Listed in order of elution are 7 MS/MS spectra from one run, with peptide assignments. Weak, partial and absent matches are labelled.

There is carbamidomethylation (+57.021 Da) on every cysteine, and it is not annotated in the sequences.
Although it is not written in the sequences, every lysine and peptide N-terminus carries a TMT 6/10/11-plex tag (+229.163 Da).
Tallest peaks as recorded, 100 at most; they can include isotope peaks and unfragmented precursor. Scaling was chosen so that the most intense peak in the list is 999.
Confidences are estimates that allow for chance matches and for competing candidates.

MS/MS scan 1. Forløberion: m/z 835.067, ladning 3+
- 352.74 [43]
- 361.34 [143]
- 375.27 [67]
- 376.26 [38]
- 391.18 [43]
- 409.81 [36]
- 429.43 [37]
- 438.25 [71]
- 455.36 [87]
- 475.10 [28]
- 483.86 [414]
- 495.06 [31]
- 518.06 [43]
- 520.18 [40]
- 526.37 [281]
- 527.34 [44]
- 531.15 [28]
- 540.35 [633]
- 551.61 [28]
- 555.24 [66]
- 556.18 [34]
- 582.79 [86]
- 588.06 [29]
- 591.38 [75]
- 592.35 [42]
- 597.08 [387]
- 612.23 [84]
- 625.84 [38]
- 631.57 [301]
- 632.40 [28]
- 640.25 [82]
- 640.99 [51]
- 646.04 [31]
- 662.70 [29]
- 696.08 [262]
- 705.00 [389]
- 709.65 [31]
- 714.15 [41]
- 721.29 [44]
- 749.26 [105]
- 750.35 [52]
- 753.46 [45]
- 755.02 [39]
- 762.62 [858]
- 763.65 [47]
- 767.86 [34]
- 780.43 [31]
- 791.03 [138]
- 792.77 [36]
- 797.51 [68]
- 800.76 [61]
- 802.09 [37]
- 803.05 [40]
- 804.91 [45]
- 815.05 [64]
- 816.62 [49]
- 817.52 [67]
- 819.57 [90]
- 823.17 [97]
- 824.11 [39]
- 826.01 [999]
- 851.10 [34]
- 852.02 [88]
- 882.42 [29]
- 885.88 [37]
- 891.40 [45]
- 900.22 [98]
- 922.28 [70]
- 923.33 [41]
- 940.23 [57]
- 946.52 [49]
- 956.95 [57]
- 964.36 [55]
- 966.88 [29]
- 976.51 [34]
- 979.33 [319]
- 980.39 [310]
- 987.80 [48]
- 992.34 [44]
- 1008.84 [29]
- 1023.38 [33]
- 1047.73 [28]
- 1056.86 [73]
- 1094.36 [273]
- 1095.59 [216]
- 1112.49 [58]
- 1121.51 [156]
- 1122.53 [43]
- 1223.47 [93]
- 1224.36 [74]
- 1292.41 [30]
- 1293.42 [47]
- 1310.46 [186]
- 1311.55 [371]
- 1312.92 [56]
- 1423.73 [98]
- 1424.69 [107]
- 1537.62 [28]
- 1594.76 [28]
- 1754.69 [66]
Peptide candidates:
1. WQQEVAETVFDTINAETDR, carrying a sodium ion in place of a proton (+21.982 Da) at an undetermined site | highly likely, 90%
Measured neutral mass: 2502.179 Da
Labelled peaks: y3 391.18 | y4 520.18 | b8(2+) 612.23 | y6 705.00 | y14(2+) 791.03 | b11(2+) 792.77 | b4 823.17 | b4 isotope 824.11 | b13(2+) 900.22 | b5 922.28 | b5 isotope 923.33 | b14(2+) 956.95 | b15(2+) 992.34 | b16(2+) 1056.86 | a7 1094.36 | b8 1223.47 | b8 isotope 1224.36

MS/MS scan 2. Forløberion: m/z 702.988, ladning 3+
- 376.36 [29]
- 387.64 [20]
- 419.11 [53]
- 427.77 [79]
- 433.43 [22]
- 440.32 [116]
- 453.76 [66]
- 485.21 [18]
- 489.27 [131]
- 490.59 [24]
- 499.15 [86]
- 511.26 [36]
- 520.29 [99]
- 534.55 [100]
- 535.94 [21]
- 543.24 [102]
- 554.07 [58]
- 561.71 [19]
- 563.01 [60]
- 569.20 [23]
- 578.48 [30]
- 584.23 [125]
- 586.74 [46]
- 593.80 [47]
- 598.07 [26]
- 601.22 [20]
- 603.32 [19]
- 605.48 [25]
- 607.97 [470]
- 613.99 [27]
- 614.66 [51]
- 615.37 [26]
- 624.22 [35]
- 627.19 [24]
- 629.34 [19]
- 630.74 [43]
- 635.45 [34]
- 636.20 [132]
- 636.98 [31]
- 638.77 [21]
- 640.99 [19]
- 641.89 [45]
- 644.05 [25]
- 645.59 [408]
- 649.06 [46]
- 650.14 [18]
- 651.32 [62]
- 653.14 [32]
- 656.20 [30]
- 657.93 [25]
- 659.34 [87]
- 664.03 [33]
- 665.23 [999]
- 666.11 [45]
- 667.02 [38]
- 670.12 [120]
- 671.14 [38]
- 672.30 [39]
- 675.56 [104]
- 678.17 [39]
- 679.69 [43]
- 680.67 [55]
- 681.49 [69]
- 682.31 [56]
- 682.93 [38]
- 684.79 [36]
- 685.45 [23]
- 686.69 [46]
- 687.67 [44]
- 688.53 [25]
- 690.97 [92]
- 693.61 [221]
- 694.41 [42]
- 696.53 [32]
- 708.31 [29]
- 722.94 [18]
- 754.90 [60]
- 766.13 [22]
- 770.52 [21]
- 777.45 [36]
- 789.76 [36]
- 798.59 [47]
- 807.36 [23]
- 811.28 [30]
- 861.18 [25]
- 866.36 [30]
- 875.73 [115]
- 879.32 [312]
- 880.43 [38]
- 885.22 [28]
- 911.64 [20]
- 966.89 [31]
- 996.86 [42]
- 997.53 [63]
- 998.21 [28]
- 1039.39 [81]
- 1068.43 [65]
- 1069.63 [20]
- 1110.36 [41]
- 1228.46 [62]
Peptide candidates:
1. FLAM[+15.9949]ECACPDIDTYR | almost certain, 99%
Molecular formula: C87[13C]4H140N21[15N]O29S3; Intensity explained: 20%; Measured neutral mass: 2105.942 Da
Labelled peaks: y7(2+) 440.32 | b6(2+) 499.15 | y8(2+) 520.29 | b7(2+) 534.55 | b3-H2O 543.24 | y10(2+) 636.20 | b4 708.31 | y7 879.32 | y7 isotope 880.43 | b6 997.53 | y8 1039.39 | b7 1068.43 | b7 isotope 1069.63 | y9 1110.36 | b8 1228.46

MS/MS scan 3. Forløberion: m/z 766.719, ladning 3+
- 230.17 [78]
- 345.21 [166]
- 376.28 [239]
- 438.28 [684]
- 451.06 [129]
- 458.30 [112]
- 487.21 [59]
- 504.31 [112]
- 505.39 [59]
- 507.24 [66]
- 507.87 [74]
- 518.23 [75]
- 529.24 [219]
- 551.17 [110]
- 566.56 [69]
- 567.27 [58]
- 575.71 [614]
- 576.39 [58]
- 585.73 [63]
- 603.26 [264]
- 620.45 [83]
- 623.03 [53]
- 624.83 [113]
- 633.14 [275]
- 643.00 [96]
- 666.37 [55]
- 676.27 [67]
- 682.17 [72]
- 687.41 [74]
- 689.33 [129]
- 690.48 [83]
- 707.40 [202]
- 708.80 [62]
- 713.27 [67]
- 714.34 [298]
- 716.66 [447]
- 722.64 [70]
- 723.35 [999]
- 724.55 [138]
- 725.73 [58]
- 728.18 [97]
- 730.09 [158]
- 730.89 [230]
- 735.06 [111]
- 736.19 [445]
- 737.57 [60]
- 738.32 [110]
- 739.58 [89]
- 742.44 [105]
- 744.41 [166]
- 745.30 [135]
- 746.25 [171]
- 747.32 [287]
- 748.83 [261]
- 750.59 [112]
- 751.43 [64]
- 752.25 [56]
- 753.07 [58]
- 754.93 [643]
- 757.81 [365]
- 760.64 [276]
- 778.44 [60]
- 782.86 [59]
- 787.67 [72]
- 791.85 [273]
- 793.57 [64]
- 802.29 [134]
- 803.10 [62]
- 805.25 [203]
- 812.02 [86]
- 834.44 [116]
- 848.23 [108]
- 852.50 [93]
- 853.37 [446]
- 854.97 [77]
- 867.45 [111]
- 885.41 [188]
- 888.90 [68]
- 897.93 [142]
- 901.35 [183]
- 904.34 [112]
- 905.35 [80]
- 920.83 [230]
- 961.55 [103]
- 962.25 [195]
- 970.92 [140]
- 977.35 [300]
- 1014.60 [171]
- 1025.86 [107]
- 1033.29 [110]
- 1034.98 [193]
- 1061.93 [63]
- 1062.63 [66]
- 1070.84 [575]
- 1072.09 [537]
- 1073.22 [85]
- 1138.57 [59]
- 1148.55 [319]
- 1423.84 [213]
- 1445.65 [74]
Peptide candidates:
1. DIAFEVEDCDHIVQK + a sodium ion in place of a proton (+21.982 Da) (site open) | highly likely, 90%
Measured neutral mass: 2297.135 Da
Labelled peaks: b1 345.21 | y1 376.28 | b2 458.30 | y2-NH3 487.21 | y2 504.31 | b3 529.24 | y7(2+) 575.71 | y3 603.26 | y8(2+) 633.14 | b4 676.27 | b10-H2O(2+) 714.34 | y4 716.66 | b10(2+) 723.35 | y10(2+) 747.32 | b11-H2O(2+) 782.86 | b11(2+) 791.85 | b5 805.25 | y11(2+) 812.02 | b12(2+) 848.23 | y5 853.37 | y12(2+) 885.41 | b13-H2O(2+) 888.90 | b13(2+) 897.93 | b6 904.34 | b6 isotope 905.35 | y13(2+) 920.83 | b14(2+) 962.25 | y14(2+) 977.35 | b7 1033.29 | b8 1148.55 | b10 1445.65

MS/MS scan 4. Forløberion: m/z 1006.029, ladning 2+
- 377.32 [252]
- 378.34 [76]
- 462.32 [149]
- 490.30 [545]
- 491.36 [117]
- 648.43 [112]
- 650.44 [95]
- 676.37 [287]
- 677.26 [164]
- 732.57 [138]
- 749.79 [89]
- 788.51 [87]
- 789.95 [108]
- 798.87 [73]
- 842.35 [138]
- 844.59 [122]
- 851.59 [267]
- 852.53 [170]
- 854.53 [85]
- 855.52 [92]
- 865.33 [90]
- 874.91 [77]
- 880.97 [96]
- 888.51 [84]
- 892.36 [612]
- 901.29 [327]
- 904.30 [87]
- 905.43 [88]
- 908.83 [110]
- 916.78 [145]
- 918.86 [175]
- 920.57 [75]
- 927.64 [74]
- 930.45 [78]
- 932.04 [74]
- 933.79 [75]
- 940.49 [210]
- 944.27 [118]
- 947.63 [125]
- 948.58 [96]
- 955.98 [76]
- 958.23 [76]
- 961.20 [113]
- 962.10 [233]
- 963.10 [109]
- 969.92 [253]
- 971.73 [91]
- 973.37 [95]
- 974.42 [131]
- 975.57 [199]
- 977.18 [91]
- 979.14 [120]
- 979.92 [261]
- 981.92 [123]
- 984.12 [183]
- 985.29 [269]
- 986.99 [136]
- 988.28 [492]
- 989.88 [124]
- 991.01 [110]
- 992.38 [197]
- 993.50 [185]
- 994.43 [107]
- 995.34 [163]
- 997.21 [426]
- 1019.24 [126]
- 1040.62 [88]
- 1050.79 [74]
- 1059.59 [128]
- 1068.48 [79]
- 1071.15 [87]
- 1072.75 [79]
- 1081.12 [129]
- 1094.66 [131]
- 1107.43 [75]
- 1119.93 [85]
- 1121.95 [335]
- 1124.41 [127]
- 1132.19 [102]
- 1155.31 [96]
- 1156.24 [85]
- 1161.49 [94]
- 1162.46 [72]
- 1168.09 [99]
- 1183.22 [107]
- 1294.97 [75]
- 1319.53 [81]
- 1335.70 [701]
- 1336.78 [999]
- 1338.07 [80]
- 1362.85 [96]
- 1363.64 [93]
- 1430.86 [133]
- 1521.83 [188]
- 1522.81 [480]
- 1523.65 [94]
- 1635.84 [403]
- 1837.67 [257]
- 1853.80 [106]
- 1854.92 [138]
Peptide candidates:
1. FIWPAVQSSALYEDR | about even, 45%
Measured neutral mass: 2010.043 Da
Labelled peaks: b1 377.32 | b1 isotope 378.34 | a2 462.32 | b2 490.30 | b2 isotope 491.36 | a3 648.43 | b3 676.37 | b3 isotope 677.26 | b5 844.59 | y8 940.49 | prec-H2O(2+) 997.21 | y9 1068.48 | y12 1335.70 | y13 1521.83

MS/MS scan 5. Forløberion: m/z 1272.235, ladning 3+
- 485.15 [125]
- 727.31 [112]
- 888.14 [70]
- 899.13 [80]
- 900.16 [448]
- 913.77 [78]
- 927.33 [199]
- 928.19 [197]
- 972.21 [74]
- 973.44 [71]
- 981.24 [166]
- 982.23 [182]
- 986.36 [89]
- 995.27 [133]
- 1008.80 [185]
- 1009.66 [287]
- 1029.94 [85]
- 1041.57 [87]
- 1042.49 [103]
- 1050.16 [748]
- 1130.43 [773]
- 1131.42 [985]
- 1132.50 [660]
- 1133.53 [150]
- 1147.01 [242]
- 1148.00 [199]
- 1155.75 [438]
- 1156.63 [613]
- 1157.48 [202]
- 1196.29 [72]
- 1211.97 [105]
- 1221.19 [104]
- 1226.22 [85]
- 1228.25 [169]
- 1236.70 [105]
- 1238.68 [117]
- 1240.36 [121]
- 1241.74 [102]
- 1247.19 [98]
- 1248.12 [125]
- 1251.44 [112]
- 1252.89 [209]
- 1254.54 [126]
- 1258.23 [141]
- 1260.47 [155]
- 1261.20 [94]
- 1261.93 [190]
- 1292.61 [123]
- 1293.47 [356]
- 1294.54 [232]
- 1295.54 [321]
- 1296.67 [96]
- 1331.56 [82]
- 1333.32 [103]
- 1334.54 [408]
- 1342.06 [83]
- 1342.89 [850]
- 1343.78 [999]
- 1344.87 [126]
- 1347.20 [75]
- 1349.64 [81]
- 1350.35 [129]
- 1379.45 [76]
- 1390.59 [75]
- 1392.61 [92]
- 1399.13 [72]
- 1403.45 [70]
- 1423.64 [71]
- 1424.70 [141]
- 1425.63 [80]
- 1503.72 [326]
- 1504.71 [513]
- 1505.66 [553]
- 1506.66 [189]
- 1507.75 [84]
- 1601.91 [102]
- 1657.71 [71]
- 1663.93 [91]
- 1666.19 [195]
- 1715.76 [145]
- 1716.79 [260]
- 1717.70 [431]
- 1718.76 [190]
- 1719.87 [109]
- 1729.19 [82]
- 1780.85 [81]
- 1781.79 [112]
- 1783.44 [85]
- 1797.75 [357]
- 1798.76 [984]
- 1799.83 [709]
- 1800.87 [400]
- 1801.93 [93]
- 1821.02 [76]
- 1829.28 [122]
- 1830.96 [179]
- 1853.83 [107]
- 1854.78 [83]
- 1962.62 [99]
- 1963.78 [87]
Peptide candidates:
1. EMMCFSDYPIPDHYPNYMHNSQVLEYFR isolated at M+2 | more likely than not, 75%
2. EMMCFSDYPIPDHYPNYMHN[+0.9840]SQVLEYFR isolated at M+1 | less likely, 10%
3. EMMCFSDYPIPDHYPN[+0.9840]YMHNSQVLEYFR isolated at M+1 | less likely, 5%
The 1 Da shift has two readings: isotope or deamidation.
Measured neutral mass: 3813.683 Da (M+2 peak)
Labelled peaks (best match): y3 485.15 | y5 727.31 | y15-H2O(2+) 972.21 | y15(2+) 981.24 | b14(2+) 1008.80 | y8 1041.57 | b7 1130.43 | y18(2+) or y9 1155.75 | y19(2+) 1211.97 | y20(2+) 1260.47 | y10 1292.61 | b8 1293.47 | b8 isotope 1294.54 | y21(2+) 1342.06 | b9 1390.59 | y11 1423.64 | b10 1503.72 | b12 1715.76 | y14 1797.75

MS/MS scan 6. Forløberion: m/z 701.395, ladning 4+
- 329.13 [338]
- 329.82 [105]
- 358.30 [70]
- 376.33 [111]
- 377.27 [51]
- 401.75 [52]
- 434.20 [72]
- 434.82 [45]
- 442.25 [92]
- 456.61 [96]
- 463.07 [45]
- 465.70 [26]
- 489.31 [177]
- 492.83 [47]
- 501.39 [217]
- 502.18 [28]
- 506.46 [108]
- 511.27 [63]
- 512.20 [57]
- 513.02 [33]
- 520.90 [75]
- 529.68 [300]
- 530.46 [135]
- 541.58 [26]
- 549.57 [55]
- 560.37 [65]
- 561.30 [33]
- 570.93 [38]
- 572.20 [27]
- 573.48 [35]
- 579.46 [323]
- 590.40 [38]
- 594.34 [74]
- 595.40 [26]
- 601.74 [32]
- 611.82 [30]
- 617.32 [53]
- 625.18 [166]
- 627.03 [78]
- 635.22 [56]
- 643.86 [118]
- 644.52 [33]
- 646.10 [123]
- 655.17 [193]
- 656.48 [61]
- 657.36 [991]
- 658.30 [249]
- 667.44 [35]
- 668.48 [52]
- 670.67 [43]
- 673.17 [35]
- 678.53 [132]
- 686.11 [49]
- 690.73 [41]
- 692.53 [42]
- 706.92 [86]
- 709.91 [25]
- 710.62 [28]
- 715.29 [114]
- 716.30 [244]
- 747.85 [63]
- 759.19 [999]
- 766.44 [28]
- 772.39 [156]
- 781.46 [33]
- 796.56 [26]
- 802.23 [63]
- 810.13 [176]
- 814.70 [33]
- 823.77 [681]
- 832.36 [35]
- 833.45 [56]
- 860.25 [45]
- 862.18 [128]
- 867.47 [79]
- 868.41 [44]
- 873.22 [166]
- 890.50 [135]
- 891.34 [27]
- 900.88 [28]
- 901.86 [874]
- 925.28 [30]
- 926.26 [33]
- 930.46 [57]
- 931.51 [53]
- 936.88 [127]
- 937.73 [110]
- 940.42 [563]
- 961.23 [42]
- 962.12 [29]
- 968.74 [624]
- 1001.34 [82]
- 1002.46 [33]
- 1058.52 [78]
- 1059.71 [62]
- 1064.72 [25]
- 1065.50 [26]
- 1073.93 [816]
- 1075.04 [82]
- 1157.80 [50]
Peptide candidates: no peptide assigned
Measured neutral mass: 2801.551 Da

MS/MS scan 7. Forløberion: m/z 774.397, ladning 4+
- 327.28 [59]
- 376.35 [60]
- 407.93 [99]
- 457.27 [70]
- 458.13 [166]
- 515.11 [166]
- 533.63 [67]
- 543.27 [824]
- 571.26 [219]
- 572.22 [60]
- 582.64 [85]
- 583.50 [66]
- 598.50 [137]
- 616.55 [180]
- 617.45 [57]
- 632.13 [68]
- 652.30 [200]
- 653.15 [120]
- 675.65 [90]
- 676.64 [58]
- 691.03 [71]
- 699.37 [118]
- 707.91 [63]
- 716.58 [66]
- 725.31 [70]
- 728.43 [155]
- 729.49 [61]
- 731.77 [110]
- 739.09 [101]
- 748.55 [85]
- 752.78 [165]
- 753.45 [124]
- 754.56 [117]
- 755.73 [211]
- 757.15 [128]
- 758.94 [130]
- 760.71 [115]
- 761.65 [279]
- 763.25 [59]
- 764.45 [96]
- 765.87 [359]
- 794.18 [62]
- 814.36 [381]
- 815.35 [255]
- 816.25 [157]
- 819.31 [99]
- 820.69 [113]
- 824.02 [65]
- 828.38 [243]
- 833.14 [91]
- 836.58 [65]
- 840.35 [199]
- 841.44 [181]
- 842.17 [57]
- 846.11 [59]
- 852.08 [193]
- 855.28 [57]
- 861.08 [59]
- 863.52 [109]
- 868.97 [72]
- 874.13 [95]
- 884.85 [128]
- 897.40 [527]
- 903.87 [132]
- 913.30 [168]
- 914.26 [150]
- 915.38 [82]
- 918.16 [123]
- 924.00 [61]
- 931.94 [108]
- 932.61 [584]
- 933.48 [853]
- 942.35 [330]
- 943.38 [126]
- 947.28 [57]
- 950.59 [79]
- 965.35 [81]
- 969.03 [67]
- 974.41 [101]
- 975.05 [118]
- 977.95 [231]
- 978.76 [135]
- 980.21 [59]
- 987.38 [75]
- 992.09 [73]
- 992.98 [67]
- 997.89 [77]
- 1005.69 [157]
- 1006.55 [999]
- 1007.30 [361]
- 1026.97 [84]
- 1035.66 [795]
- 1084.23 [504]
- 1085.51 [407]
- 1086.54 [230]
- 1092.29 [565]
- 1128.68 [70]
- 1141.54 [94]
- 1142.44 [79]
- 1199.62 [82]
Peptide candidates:
1. DILQDVLDADLSNEAFPFSTHQLVR plus a sodium ion in place of a proton (+21.982 Da), site not determined | highly likely, 90%
Measured neutral mass: 3093.559 Da
Labelled peaks: b2 458.13 | y4 515.11 | a3 543.27 | b3 571.26 | b3 isotope 572.22 | y5 652.30 | b4 699.37 | y6 753.45 | b12(2+) 764.45 | b5 814.36 | b5 isotope 815.35 | y7 840.35 | y15(2+) 884.85 | b14(2+) 897.40 | b15(2+) 932.61 | y16(2+) 942.35 | y8 987.38 | b8 1141.54 | b8 isotope 1142.44

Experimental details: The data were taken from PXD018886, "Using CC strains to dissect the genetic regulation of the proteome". The sample was taken from Mus musculus. Digestion: trypsin. Measured on Orbitrap Fusion Lumos (CID). MS2 resolution: low (0.5 m/z tolerance).